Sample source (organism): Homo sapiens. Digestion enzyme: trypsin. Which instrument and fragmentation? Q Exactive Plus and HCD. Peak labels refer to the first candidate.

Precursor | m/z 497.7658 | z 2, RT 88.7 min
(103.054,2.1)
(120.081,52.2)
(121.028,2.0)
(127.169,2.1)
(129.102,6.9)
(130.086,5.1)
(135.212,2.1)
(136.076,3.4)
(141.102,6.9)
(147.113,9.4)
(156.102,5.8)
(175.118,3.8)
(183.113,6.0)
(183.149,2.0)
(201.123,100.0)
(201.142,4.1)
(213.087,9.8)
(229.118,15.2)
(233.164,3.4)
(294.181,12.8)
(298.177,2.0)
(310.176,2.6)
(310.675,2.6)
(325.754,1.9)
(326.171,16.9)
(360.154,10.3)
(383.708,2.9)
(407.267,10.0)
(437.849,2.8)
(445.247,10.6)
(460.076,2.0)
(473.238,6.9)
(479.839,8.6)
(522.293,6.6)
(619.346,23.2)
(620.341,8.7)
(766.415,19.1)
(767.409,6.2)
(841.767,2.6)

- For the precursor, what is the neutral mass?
  By the relation M = (m/z − 1.00728) × 2, M is 993.517 Da.

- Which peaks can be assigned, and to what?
  - 147.113: y1
- 294.181: y2
- 407.267: y3
- 522.293: y4
- 619.346: y5
- 310.176: y5(2+)
- 766.415: y6
- 383.708: y6(2+)
- 229.118: b2
- 473.238: b4
- 129.102: y1-H2O
- 130.086: y1-NH3
- 201.123: a2
- 445.247: a4
- 213.087: int PD
- 326.171: int PDL
- 360.154: int FPD
- 120.081: imm F

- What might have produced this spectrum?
  DIFPDLFK
ID confidence: high

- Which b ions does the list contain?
  b2 and b4.